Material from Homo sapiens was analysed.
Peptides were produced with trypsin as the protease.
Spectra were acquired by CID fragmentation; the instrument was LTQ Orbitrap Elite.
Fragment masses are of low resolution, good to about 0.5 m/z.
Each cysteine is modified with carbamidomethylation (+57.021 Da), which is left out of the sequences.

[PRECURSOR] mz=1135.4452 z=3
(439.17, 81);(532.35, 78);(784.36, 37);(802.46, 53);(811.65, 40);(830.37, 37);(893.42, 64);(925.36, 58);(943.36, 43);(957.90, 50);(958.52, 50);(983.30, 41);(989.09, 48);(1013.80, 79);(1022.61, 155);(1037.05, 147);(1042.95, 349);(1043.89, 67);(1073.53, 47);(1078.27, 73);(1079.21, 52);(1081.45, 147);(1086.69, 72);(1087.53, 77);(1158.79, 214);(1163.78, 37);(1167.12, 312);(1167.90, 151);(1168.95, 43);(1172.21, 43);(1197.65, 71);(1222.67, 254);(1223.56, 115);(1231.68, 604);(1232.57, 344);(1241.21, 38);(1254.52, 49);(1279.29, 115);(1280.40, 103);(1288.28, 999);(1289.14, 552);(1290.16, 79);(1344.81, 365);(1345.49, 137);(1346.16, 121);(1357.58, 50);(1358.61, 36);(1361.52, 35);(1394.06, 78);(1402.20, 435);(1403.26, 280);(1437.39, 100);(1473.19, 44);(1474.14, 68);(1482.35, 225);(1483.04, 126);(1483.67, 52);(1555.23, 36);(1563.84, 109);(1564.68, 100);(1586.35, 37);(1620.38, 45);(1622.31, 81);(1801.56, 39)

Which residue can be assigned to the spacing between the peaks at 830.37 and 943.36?
Gap 112.99: leucine or isoleucine (L/I), residue mass 113.08.

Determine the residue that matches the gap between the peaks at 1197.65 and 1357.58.
The gap amounts to 159.93; the matching residue is cysteine (C) with carbamidomethylation at residue mass 160.03.

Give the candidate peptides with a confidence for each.
- YDYCDILECEEECMHCSGENYDGKISK | 0.99

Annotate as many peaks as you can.
532.35 → y5
1197.65 → y11
1357.58 → y12
893.42 → y15²⁺
957.90 → y16²⁺
1022.61 → y17²⁺
1167.12 → y19²⁺
1231.68 → y20²⁺
1288.28 → y21²⁺
1344.81 → y22²⁺
1402.20 → y23²⁺
1482.35 → y24²⁺
1563.84 → y25²⁺
1042.95 → y25³⁺
830.37 → b6
943.36 → b7
1361.52 → b10
1241.21 → b19²⁺
1437.39 → b22²⁺
1586.35 → b25²⁺
1222.67 → y20-H2O²⁺
1279.29 → y21-H2O²⁺
1473.19 → y24-H2O²⁺
925.36 → b7-H2O
1358.61 → y12+i

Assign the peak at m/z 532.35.
The signal at m/z 532.35 corresponds to y5, namely the last 5 residues (GKISK), charge 1+.